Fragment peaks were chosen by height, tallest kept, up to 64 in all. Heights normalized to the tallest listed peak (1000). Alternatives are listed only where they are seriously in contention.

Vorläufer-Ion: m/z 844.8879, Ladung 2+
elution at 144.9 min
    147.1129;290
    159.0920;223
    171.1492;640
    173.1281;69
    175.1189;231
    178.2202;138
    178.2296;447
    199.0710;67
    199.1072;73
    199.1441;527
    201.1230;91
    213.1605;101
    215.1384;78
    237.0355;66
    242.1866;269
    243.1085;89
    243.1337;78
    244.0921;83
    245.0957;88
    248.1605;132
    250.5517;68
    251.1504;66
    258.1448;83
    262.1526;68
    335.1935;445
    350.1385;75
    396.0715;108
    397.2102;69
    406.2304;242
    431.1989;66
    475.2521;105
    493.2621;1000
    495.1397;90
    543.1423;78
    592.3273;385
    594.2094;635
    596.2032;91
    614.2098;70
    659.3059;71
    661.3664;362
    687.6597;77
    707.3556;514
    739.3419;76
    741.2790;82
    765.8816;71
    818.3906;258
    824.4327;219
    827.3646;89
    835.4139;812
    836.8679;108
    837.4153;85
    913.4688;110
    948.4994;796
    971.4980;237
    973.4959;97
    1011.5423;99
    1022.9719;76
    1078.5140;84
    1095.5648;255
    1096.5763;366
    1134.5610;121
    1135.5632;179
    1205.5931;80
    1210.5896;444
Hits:
* VVC(+47.98)EDFLQDVSASTK, 90%
PTMs: trioxidation on C3; Explained intensity: 61%; Protein match: Poly [ADP-ribose] polymerase (Parp1, Q921K2); Protein positions: 454-468; Organism: Mus musculus; Neutral mass: 1687.761 Da; Residues whose order the peaks leave open: none
Peak identities:
ion	m/z
y1	147.1129
a2	171.1492
b2	199.1441
int QD	244.0921
y2	248.1605
int VSA	258.1448
y3	335.1935
b3	350.1385
int C(+47.98)ED	396.0715
y4	406.2304
y5-H2O	475.2521
y5	493.2621
int VC(+47.98)ED	495.1397
int C(+47.98)EDF	543.1423
y6	592.3273
b5	594.2094
y7	707.3556
b6	741.2790
y8-NH3	818.3906
y8	835.4139
y9	948.4994
y10	1095.5648
y11	1210.5896

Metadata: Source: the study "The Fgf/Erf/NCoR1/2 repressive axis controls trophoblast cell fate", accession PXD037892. The biological source of the sample is Mus musculus. The enzyme used for digestion was trypsin. How were the ions fragmented? By HCD.